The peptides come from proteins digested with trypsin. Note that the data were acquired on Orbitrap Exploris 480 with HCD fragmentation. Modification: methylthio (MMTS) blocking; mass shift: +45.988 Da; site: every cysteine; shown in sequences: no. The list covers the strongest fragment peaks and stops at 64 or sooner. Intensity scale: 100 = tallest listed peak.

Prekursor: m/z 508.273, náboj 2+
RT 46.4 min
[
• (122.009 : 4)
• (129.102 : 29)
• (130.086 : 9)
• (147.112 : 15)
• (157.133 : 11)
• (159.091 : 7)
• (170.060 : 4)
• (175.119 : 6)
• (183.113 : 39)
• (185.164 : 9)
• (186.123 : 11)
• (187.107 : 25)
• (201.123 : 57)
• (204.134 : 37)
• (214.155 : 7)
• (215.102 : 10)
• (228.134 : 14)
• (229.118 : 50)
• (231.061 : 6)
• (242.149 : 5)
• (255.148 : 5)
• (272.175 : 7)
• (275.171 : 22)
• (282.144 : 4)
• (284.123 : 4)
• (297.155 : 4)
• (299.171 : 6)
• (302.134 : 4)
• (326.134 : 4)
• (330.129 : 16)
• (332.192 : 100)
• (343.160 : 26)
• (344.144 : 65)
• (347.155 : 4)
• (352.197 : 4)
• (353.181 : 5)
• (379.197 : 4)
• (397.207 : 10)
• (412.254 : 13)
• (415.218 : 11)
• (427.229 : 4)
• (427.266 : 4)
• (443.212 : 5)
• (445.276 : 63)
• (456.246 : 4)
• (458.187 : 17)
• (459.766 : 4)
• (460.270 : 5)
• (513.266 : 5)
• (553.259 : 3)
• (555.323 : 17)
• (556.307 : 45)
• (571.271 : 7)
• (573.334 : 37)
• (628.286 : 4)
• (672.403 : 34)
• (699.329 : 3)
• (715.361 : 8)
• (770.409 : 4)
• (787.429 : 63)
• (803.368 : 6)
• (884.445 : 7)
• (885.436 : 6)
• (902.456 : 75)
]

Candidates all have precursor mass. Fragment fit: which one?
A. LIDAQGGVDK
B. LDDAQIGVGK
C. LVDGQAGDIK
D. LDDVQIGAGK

Chosen: D (LDDVQIGAGK). Count of matched b and y ions: 2 for A, 7 for B, 3 for C and 13 for D.

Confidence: near certain
Matched peaks: 129.102 is y1-H2O, 130.086 is y1-NH3, 147.112 is y1, 186.123 is y2-H2O, 187.107 is y2-NH3, 201.123 is a2, 204.134 is y2, 214.155 is internal QI-CO, 215.102 is internal DV, 228.134 is internal VQ, 229.118 is b2, 231.061 is internal DD, 242.149 is internal QI, 275.171 is y3, 299.171 is internal QIG, 326.134 is b3-H2O, 330.129 is internal DDV, 332.192 is y4, 343.160 is internal DVQ, 344.144 is b3, 415.218 is a4, 443.212 is b4, 445.276 is y5, 456.246 is internal DVQI, 458.187 is internal DDVQ, 553.259 is b5-H2O, 556.307 is y6-NH3, 571.271 is b5, 573.334 is y6, 672.403 is y7, 770.409 is y8-NH3, 787.429 is y8, 884.445 is y9-H2O, 885.436 is y9-NH3, 902.456 is y9